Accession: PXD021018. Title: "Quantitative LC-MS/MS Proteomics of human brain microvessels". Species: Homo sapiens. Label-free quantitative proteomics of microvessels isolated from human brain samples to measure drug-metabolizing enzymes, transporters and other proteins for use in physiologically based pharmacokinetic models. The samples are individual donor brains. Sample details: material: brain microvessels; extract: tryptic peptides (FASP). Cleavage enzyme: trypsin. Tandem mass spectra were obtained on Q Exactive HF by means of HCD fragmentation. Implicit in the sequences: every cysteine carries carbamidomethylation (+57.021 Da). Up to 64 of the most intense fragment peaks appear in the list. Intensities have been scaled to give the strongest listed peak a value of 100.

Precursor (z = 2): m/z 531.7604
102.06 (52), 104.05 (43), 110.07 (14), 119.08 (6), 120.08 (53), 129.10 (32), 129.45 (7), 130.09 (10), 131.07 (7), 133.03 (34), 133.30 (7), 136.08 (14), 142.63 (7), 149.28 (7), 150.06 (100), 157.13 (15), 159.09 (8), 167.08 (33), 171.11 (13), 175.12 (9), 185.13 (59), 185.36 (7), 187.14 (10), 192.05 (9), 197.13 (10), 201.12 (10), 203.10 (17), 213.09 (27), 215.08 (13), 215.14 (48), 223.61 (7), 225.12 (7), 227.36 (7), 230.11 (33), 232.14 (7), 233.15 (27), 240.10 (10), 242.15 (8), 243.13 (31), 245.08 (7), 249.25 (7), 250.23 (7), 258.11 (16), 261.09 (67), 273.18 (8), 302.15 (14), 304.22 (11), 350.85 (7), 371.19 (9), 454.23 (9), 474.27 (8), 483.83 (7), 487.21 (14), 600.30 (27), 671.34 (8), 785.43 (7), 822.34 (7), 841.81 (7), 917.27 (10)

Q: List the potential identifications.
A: TQEQLALEM
Confidence: 99%
Other candidates: none close

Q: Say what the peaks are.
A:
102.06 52 imm(E)
104.05 43 imm(M)
110.07 14 unknown
119.08 6 unknown
120.08 53 unknown
129.10 32 unknown
129.45 7 unknown
130.09 10 unknown
131.07 7 unknown
133.03 34 unknown
133.30 7 unknown
136.08 14 unknown
142.63 7 unknown
149.28 7 unknown
150.06 100 y1
157.13 15 unknown
159.09 8 unknown
167.08 33 unknown
171.11 13 unknown
175.12 9 unknown
185.13 59 unknown
185.36 7 unknown
187.14 10 unknown
192.05 9 unknown
197.13 10 unknown
201.12 10 unknown
203.10 17 unknown
213.09 27 b2-NH3
215.08 13 unknown
215.14 48 unknown
223.61 7 unknown
225.12 7 unknown
227.36 7 unknown
230.11 33 b2
232.14 7 unknown
233.15 27 unknown
240.10 10 unknown
242.15 8 unknown
243.13 31 unknown
245.08 7 unknown
249.25 7 unknown
250.23 7 unknown
258.11 16 unknown
261.09 67 y2-H2O
273.18 8 unknown
302.15 14 unknown
304.22 11 unknown
350.85 7 unknown
371.19 9 EQL internal
454.23 9 unknown
474.27 8 unknown
483.83 7 unknown
487.21 14 b4
600.30 27 b5
671.34 8 b6
785.43 7 unknown
822.34 7 unknown
841.81 7 unknown
917.27 10 unknown